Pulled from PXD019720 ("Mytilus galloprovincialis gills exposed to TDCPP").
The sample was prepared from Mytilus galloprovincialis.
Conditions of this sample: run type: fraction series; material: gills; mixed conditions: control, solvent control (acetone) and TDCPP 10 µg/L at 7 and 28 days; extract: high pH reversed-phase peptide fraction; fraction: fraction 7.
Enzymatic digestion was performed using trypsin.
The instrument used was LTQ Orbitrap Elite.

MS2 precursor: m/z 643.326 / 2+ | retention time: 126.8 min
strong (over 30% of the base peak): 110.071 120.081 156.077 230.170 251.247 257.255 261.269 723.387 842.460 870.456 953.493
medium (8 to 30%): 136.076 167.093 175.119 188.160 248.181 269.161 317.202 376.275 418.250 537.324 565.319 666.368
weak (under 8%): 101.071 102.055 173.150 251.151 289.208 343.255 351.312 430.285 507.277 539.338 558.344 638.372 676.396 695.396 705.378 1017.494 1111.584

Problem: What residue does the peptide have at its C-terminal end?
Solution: H = histidine.

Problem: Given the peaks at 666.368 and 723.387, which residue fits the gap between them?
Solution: Peak-to-peak difference 57.019; matches glycine (G), residue mass 57.021.

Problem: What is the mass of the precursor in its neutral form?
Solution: It comes to 1284.637 Da, via (m/z − 1.00728) × 2.

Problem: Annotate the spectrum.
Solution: y1 = 156.077, y2 = 269.161, b1 = 317.202, b2 = 418.250, b3 = 565.319, b4 = 666.368, b5 = 723.387, b6 = 870.456, b7 = 1017.494, y2-18 = 251.151, b5-18 = 705.378, b7-64 = 953.493, a1 = 289.208, a3 = 537.324, a4 = 638.372, a5 = 695.396, a6 = 842.460, immonium H = 110.071, immonium F = 120.081, cleaved tag = 230.170

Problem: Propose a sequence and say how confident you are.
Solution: (tmt)-STFTGFM(ox)LH
Certainty: near certain, 99%
Close rivals: none

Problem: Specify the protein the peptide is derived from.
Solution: C1q domain-containing protein (MGAL_10B028338, A0A8B6BQU4), residues 227 to 235 (shared; other genes: 3).

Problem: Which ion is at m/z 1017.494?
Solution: The peak at m/z 1017.494 is the ion b7, which here means the first 7 residues (STFTGFM), charge 1+.

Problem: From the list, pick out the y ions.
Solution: y1 and y2.

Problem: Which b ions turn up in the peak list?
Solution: b1, b2, b3, b4, b5, b6 and b7.